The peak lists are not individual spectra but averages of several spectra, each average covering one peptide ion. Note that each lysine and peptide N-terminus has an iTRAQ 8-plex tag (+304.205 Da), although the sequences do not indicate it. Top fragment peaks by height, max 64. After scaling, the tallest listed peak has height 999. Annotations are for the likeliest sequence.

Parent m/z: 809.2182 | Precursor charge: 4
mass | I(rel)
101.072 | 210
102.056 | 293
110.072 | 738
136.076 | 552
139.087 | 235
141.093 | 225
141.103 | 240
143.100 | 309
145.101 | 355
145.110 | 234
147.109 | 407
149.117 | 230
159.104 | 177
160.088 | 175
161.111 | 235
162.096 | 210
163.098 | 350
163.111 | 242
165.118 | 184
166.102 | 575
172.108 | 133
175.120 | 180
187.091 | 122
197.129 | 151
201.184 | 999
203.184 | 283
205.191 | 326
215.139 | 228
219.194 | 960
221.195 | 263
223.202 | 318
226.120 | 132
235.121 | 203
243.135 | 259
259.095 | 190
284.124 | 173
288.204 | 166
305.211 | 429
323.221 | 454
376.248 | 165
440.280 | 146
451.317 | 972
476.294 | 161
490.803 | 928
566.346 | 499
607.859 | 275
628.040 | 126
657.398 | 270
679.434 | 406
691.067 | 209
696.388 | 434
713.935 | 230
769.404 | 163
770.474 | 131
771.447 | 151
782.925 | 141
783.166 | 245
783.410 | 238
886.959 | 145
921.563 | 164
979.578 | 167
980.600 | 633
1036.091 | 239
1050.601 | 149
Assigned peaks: {"immonium E": 102.056, "immonium H": 110.072, "cleaved tag": 305.211, "b1": 376.248, "y1": 451.317, "b8+++": 476.294, "b4++": 490.803, "y2": 566.346, "b6++": 607.859, "b7++": 657.398, "y3": 679.434, "b15+++": 691.067, "b8++": 713.935, "b9++": 770.474, "y5": 921.563, "b4": 980.600, "b15++": 1036.091, "y6": 1050.601}
ID: AKGDPHVLLTTSAGNIELELDK
Match confidence: 99%
Also possible: nothing close
Monoisotopic mass: 3232.8435 Da
Intensity explained: 35%
Backbone bonds with an ion: 12 of 21
Species: Escherichia coli
Residues whose order the peaks leave open: K2-D4, P5-H6, T10-N15, L18-E19

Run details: The sample material stems from Escherichia coli. The spectra were recorded with HCD fragmentation.